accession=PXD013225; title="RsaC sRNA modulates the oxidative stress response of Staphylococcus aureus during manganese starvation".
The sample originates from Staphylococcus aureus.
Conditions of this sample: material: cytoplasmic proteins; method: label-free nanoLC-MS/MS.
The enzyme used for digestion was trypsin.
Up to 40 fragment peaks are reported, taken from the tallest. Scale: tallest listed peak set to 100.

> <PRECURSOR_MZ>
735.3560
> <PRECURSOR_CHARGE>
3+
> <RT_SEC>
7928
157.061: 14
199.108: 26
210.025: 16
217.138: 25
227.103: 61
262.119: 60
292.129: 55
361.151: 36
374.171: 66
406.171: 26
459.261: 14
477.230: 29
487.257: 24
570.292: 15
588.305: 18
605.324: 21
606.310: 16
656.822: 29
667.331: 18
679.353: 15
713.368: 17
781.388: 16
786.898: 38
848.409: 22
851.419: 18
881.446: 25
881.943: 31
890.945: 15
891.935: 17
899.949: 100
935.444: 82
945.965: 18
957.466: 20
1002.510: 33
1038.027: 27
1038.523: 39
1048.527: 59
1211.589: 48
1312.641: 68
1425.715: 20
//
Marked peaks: 477.230 y4, 605.324 y5, 848.409 y7, 935.444 y8, 1048.527 y9, 1211.589 y10, 1312.641 y11, 656.822 y11^2, 1425.715 y12, 713.368 y12^2, 786.898 y13^2, 851.419 y14^2, 899.949 y15^2, 292.129 b3, 406.171 b4, 890.945 y15-18^2, 199.108 int. PE-28, 227.103 int. PE, 262.119 int. FN, 374.171 int. PEF, 487.257 int. PEFL, 588.305 int. PEFLT
ID: SGFNPEFLTYLSNEKSNEK (likely, 65%); alternatively SGFNPEFLTYISNEKSNEK (unlikely, 25%); alternatively SGFNPEFLTYISNEKTNDK (unlikely, 10%)